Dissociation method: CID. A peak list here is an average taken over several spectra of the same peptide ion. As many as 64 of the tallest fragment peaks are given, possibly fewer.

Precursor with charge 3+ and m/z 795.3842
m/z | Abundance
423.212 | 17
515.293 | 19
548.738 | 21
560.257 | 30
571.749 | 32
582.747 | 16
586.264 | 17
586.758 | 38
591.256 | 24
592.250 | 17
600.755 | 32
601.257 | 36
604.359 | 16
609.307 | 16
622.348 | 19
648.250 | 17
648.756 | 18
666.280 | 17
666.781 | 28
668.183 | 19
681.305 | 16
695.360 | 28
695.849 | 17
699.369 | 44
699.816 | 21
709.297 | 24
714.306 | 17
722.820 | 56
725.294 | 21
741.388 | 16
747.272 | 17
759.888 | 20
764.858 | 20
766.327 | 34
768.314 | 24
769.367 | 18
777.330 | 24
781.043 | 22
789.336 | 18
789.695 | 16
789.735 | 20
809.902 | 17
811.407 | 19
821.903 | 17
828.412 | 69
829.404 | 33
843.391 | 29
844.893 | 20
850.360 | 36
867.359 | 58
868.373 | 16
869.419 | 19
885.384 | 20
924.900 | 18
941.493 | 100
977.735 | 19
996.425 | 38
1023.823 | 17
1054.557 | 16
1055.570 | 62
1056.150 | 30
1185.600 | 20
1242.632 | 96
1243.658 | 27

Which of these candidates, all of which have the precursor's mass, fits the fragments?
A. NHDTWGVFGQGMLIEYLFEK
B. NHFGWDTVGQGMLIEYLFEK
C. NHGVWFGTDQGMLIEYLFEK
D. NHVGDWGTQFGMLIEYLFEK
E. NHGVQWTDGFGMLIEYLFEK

NHVGDWGTQFGMLIEYLFEK, listed as D.

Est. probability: 0.99
Fragment assignments:
  423.21 y3 +FEK
  699.37 y5 +YL
  828.41 y6 +E
  941.49 y7 +I
  1054.56 y8 +L
  1185.60 y9 +M
  1242.63 y10 +G
  695.36 y11 2+ +F
  809.90 y13 2+ +TQ
  709.30 b6
  766.33 b7 +G
  867.36 b8 +T
  571.75 b10 2+ +QF
  843.39 b15 2+
  924.90 b16 2+ +Y
  811.41 y6-NH3
  829.40 y14-H2O 2+
  850.36 b8-NH3
  591.26 b11-H2O 2+
  681.31 a6
  789.70 prec-NH3 3+
  868.37 b8 isotope